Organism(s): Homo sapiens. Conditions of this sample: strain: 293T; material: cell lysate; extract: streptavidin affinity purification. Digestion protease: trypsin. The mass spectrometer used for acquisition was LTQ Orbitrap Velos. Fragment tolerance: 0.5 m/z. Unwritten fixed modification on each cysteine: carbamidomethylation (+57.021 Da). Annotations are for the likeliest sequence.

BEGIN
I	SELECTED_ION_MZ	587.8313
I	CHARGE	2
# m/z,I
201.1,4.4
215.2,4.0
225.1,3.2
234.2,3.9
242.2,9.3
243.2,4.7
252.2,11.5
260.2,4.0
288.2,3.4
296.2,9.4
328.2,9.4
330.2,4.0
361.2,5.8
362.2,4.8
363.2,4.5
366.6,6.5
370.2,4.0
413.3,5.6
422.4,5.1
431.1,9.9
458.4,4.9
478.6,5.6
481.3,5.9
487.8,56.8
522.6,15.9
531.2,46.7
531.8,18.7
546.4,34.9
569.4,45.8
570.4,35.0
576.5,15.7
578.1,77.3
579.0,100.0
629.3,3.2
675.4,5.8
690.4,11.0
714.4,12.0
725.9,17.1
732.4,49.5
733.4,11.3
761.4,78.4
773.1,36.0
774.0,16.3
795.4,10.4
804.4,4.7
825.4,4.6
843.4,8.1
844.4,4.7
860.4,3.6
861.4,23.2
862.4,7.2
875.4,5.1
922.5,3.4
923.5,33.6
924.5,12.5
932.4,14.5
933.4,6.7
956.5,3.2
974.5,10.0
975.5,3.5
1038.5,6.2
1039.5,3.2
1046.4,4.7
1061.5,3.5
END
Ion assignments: y2 +PK[+8.0142] at 252.2, y4 +R[+10.0083]Q at 546.4, y5 +E at 675.4, y6 +G at 732.4, y7 +E at 861.4, y7++ at 431.1, y8 +L at 974.5, y8++ at 487.8, y9 +S at 1061.5, y9++ at 531.2, b2 +LS at 201.1, b6 at 629.3, b7 +R[+10.0083] at 795.4, b8 +Q at 923.5, y2-H2O at 234.2, y6-H2O at 714.4, y7-H2O at 843.4, y8-H2O at 956.5, b3-H2O at 296.2, parent-H2O++ at 579.0, y6 isotope at 733.4, y7 isotope at 862.4, b8 isotope at 924.5, y8 isotope at 975.5
Ranking:
1) LSLEGER[+10.0083]QPK[+8.0142] [99%]
Matched intensity: 48%; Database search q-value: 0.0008; From protein: Nuclear pore complex protein Nup214 (NUP214, P35658); Species: Homo sapiens